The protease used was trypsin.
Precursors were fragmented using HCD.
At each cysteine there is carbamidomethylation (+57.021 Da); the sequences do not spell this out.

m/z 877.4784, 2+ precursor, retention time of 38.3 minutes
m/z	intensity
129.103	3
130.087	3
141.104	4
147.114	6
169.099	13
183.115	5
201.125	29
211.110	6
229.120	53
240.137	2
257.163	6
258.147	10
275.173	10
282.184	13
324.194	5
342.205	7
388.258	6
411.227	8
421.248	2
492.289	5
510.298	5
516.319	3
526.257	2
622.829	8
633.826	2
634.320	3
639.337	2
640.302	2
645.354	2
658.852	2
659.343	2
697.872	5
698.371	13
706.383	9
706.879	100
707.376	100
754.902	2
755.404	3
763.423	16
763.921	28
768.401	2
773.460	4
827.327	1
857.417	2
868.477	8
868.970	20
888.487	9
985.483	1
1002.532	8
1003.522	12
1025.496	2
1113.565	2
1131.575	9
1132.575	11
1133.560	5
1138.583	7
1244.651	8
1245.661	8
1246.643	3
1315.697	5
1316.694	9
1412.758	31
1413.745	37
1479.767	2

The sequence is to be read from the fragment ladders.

The precursor's neutral mass is 1752.942 Da, given m/z 877.4784 and charge 2+.

y series, C-terminal residue first, counted from water plus a proton (19.018):
y1 147.114: +128.096 = K
y2 275.173: +128.059 = Q
y3 388.258: +113.085 = L/I
y4 516.319: +128.061 = Q
y5 645.354: +129.035 = E
y6 773.460: +128.106 = K
y7 888.487: +115.027 = possibly D
y8 1002.532: +114.045 = N
y9 1131.575: +129.043 = E
y10 1244.651: +113.076 = L/I
y11 1315.697: +71.046 = A
y12 1412.758: +97.061 = P
The gap from the last y ion to the whole peptide (MH+) is 341.19, which corresponds to an unassigned stretch

The b-ion series, read from the N-terminus, with a start of 1.007 (one proton):
b2 229.120: +228.113 = a gap that fits D + L/I, or E + V, or M + P (order open)
b3 342.205: +113.085 = L/I
b5 510.298: +168.093 = a gap that fits A + P (order open)
b? 1479.767: +969.469 = an unassigned stretch
Between the last b ion and the whole peptide (MH+ - H2O): 256.17 = a gap that fits K + K, or K + Q (order open)

Reading, N- to C-terminus: [228.113 Da]LPALEN[115.027 Da]KEQLQK (unresolved stretches are given as masses). Each L may be isoleucine.

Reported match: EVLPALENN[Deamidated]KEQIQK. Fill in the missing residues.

228.113 Da is EV, whose residues add up to 228.111.
115.027 Da is N[Deamidated], whose residues add up to 115.027.
Peptide mass: 1752.926 Da (calculated).

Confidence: fairly confident
Assignments:
| m/z | ion |
|---|---|
| 147.11 | y1 |
| 275.17 | y2 |
| 388.26 | y3 |
| 516.32 | y4 |
| 645.35 | y5 |
| 773.46 | y6 |
| 888.49 | y7 |
| 1002.53 | y8 |
| 1131.58 | y9 |
| 1244.65 | y10 |
| 622.83 | y10^2+ |
| 1315.70 | y11 |
| 1412.76 | y12 |
| 706.88 | y12^2+ |
| 763.42 | y13^2+ |
| 229.12 | b2 |
| 342.21 | b3 |
| 510.30 | b5 |
| 1479.77 | b13 |
| 129.10 | y1-H2O |
| 130.09 | y1-NH3 |
| 257.16 | y2-H2O |
| 258.15 | y2-NH3 |
| 1113.57 | y9-H2O |
| 697.87 | y12-H2O^2+ |
| 698.37 | y12-NH3^2+ |
| 754.90 | y13-NH3^2+ |
| 211.11 | b2-H2O |
| 324.19 | b3-H2O |
| 421.25 | b4-H2O |
| 492.29 | b5-H2O |
| 201.13 | a2 |
| 868.48 | parent-H2O^2+ |
| 868.97 | parent-NH3^2+ |
| 141.10 | internal PA-CO |
| 169.10 | internal PA |
| 282.18 | internal LPA |
| 411.23 | internal PALE |
| 640.30 | internal PALENN[Deamidated] |
| 707.38 | y12^2+ iso1 |
| 755.40 | y13-NH3^2+ iso1 |
| 763.92 | y13^2+ iso1 |
| 1132.58 | y9 iso1 |
| 1245.66 | y10 iso1 |